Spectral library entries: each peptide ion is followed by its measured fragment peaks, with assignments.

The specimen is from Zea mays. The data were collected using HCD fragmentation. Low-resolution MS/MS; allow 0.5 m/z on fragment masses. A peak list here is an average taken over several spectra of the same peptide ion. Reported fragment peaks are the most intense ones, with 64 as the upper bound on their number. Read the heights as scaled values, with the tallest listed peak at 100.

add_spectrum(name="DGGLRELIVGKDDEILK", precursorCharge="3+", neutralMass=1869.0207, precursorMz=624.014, mz_values=np.array([129.6, 130.4, 138.2, 147.2, 186.2, 260.3, 357.4, 360.2, 371.4, 413.6, 431.0, 459.3, 460.0, 473.3, 502.5, 508.8, 509.6, 545.4, 571.0, 586.0, 600.4, 601.3, 617.6, 618.6, 627.4, 628.4, 629.4, 644.4, 658.4, 685.1, 697.6, 713.5, 720.6, 732.4, 733.5, 739.6, 740.6, 741.6, 742.5, 743.5, 749.6, 757.5, 771.5, 792.2, 805.9, 825.6, 826.6, 827.6, 838.6, 848.8, 854.6, 855.6, 860.6, 870.6, 917.6, 918.6, 925.6, 953.6, 954.6, 1010.6, 1011.6, 1016.7, 1017.6, 1027.7]), intensity_values=np.array([47, 10, 27, 29, 15, 17, 29, 11, 10, 10, 9, 18, 7, 8, 11, 14, 11, 8, 8, 29, 7, 7, 13, 12, 15, 30, 7, 8, 18, 24, 33, 13, 14, 32, 10, 13, 14, 76, 28, 9, 34, 12, 13, 17, 8, 11, 24, 37, 8, 8, 100, 38, 9, 10, 61, 23, 13, 51, 21, 17, 8, 30, 12, 22]), label=["", "", "", "y1", "", "y2", "", "", "", "", "y7(2+)", "y8(2+)", "", "", "y4", "y9(2+)", "", "", "", "y16(3+)", "", "", "", "", "b12(2+)", "b6", "b6+i", "", "", "b13(2+)", "", "", "", "y6", "y6+i", "", "b14-18(2+)", "b7", "b7+i", "", "b14(2+)", "", "", "", "b15(2+)", "", "", "", "", "", "b8", "b8+i", "y7", "", "y8", "y8+i", "", "b9", "b9+i", "b10", "b10+i", "y9", "y9+i", ""])
Confidence: high

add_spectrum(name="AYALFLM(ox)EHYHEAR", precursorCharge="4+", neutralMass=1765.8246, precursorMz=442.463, mz_values=np.array([120.2, 129.1, 130.1, 136.1, 137.1, 147.1, 157.1, 158.1, 159.1, 175.1, 180.1, 185.1, 207.1, 208.1, 229.1, 233.2, 235.1, 246.1, 249.1, 261.2, 267.2, 273.3, 301.3, 306.2, 332.2, 360.2, 375.2, 382.0, 401.4, 402.2, 406.9, 424.3, 430.3, 436.4, 462.3, 512.4, 513.3, 522.4, 527.1, 544.9, 568.3, 569.4, 589.4, 597.4, 601.3, 602.1, 642.9, 643.8, 646.4, 650.3, 671.4, 674.7, 675.4, 676.3, 698.4, 699.4, 737.5, 770.5, 812.5, 813.4, 941.5, 942.5, 1024.5, 1025.6]), intensity_values=np.array([28, 8, 8, 100, 7, 4, 25, 13, 4, 14, 4, 11, 46, 7, 4, 19, 15, 22, 6, 11, 6, 4, 6, 4, 4, 18, 9, 4, 5, 4, 17, 6, 4, 4, 7, 40, 16, 4, 5, 12, 4, 15, 4, 5, 12, 8, 20, 5, 4, 7, 5, 12, 40, 8, 6, 4, 5, 5, 17, 5, 9, 5, 13, 7]), label=["F immonium", "", "", "Y immonium", "", "", "y1-18", "", "", "y1", "", "", "a2", "", "", "", "b2", "y2", "", "", "", "", "", "b3", "", "", "y3", "", "", "", "y6(2+)", "", "", "", "", "y4", "y4+i", "", "", "y8(2+)", "", "", "", "", "y9(2+)", "", "", "", "", "", "", "y10(2+)", "y5", "y5+i", "", "", "", "", "y6", "y6+i", "y7", "y7+i", "", ""])
Confidence: high

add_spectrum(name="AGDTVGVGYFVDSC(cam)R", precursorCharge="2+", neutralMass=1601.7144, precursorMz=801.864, mz_values=np.array([129.3, 136.1, 173.1, 175.1, 183.2, 185.2, 201.2, 217.1, 230.1, 244.1, 249.2, 256.2, 261.1, 277.2, 298.2, 301.2, 311.2, 327.2, 329.3, 345.2, 353.3, 355.2, 360.2, 371.4, 372.2, 373.2, 381.2, 382.3, 398.3, 399.3, 422.3, 423.3, 426.2, 444.3, 455.4, 483.3, 537.3, 541.3, 542.3, 543.3, 582.4, 636.4, 640.6, 742.4, 783.5, 784.6, 826.6, 946.5, 947.5, 954.6, 976.6, 984.5, 985.5, 1003.5, 1004.5, 1005.5, 1047.7, 1067.5, 1102.6, 1103.6, 1159.6, 1160.6, 1161.6, 1258.7]), intensity_values=np.array([25, 24, 12, 17, 11, 12, 14, 10, 11, 17, 12, 13, 17, 13, 10, 10, 16, 31, 10, 21, 9, 10, 9, 11, 9, 9, 13, 10, 15, 19, 40, 11, 16, 9, 9, 12, 17, 13, 21, 23, 9, 12, 11, 11, 29, 17, 10, 16, 9, 9, 9, 13, 12, 100, 63, 16, 11, 13, 20, 10, 82, 72, 26, 15]), label=["", "Y immonium", "", "y1", "", "", "", "", "", "b3", "", "", "", "", "", "", "", "b4-18", "", "b4", "", "", "", "", "", "", "", "", "", "", "y3", "y3+i", "b5-18", "b5", "", "b6-18", "y4", "", "", "", "b7-18", "y5", "", "", "y6", "y6+i", "", "y7", "y7+i", "", "", "", "", "y8", "y8+i", "", "", "", "y9", "y9+i", "y10", "y10+i", "", "y11"])
Confidence: high

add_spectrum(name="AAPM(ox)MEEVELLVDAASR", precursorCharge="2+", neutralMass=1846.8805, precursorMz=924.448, mz_values=np.array([129.2, 130.1, 135.9, 159.1, 171.3, 173.1, 175.1, 181.2, 185.2, 187.1, 201.2, 215.2, 245.1, 262.2, 346.1, 376.2, 387.1, 404.2, 413.4, 414.4, 505.3, 519.4, 520.5, 538.4, 553.1, 570.4, 618.4, 619.4, 634.4, 704.5, 706.4, 710.7, 719.3, 731.4, 732.5, 734.6, 746.6, 760.4, 782.4, 797.8, 799.5, 812.6, 821.6, 844.6, 845.6, 846.5, 852.7, 853.7, 854.7, 862.4, 912.6, 973.6, 974.6, 985.7, 1072.7, 1073.6, 1149.8, 1183.7, 1201.8, 1202.8, 1330.8, 1331.8, 1461.8, 1462.8]), intensity_values=np.array([33, 12, 28, 13, 11, 11, 19, 11, 17, 11, 12, 12, 56, 13, 11, 17, 14, 37, 11, 10, 21, 27, 10, 11, 11, 11, 29, 12, 21, 14, 13, 11, 11, 31, 11, 12, 13, 14, 11, 11, 12, 11, 37, 36, 13, 10, 14, 100, 15, 12, 11, 57, 21, 13, 34, 24, 11, 12, 36, 24, 34, 13, 26, 22]), label=["", "", "", "", "", "", "y1", "", "", "", "", "", "", "y2", "", "", "", "y4", "", "", "", "y5", "y5+i", "", "", "", "y6", "y6+i", "", "", "", "", "", "y7", "y7+i", "", "", "", "", "", "", "", "", "y8", "y8+i", "", "", "y15(2+)", "", "", "", "y9", "y9+i", "", "y10", "y10+i", "", "y11-18", "y11", "y11+i", "y12", "y12+i", "y13", "y13+i"])
Confidence: fairly high